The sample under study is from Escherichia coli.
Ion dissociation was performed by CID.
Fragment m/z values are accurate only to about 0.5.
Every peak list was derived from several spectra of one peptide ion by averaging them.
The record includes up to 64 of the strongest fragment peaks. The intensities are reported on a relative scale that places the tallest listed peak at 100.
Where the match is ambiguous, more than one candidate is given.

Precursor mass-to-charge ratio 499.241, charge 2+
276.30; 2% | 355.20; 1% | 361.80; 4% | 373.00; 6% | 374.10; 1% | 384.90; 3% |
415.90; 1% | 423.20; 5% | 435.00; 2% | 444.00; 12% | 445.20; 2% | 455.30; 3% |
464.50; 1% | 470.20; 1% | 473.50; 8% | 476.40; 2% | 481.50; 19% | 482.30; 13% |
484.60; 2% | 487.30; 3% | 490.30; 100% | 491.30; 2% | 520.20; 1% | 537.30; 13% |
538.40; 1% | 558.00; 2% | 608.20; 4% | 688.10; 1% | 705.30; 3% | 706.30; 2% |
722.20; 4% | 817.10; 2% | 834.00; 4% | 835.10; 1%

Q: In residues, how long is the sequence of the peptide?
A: The peptide is 8 residues long.

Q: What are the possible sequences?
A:
1. QFNANFEK: 99%

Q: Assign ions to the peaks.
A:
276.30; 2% [unknown] | 355.20; 1% [unknown] | 361.80; 4% [unknown] | 373.00; 6% [b3-NH3] | 374.10; 1% [b3-NH3 iso1] | 384.90; 3% [unknown] |
415.90; 1% [unknown] | 423.20; 5% [y3] | 435.00; 2% [unknown] | 444.00; 12% [b4-NH3] | 445.20; 2% [unknown] | 455.30; 3% [unknown] |
464.50; 1% [unknown] | 470.20; 1% [unknown] | 473.50; 8% [unknown] | 476.40; 2% [unknown] | 481.50; 19% [unknown] | 482.30; 13% [unknown] |
484.60; 2% [unknown] | 487.30; 3% [unknown] | 490.30; 100% [prec-H2O(2+)] | 491.30; 2% [unknown] | 520.20; 1% [unknown] | 537.30; 13% [y4] |
538.40; 1% [y4 iso1] | 558.00; 2% [unknown] | 608.20; 4% [y5] | 688.10; 1% [unknown] | 705.30; 3% [unknown] | 706.30; 2% [unknown] |
722.20; 4% [unknown] | 817.10; 2% [unknown] | 834.00; 4% [unknown] | 835.10; 1% [unknown]

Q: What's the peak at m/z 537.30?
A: Assignment for m/z 537.30: y4, i.e. the last 4 residues (NFEK), charge 1+.

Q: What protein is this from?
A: Periplasmic chaperone Spy (spy, P77754), residues 137 to 144.

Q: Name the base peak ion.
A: The peak at m/z 490.30 is the ion prec-H2O(2+), which here means the whole peptide after loss of water.